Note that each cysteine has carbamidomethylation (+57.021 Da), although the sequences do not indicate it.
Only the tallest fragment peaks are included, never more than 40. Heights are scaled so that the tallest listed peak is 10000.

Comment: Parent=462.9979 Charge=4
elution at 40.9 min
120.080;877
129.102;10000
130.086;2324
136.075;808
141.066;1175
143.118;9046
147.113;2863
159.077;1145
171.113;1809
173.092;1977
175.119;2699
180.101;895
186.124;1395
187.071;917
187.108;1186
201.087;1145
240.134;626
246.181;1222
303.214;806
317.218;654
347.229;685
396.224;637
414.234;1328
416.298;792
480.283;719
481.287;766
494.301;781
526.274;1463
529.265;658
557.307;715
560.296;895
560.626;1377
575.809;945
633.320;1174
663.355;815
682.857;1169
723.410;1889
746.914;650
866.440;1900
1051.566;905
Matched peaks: y1 +K = 147.113, y2 +V = 246.181, y3 +T = 347.229, y4 +F = 494.301, y9^2+ = 526.274, y10^2+ +V = 575.809, y11^2+ +D = 633.320, y12^2+ +V = 682.857, y15^3+ +GEK = 560.296, b2 +GL = 171.113, y1-18 = 129.102, y1-17 = 130.086, a2 = 143.118, GE-28 internal = 159.077, GK internal = 186.124, GE internal = 187.071, GEKV internal = 414.234, imm F = 120.080, y15^3+ isotope = 560.626
Candidate sequences:
1. GLGEKVDVGKDQEFTVK (confidence 99%)
Modifications: none | Bonds covered: 9 of 16 | Taxon: Homo sapiens | Neutral mass: 1847.962 Da

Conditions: In terms of species, the sample is from Homo sapiens. Recorded for this sample: clinical group: histologically normal; time: fetal; material: gut; extract: basic reversed-phase peptide fractionation; method: basic reversed-phase fractionation, LTQ Orbitrap Elite; fraction: 16. Note that fragmentation was by HCD.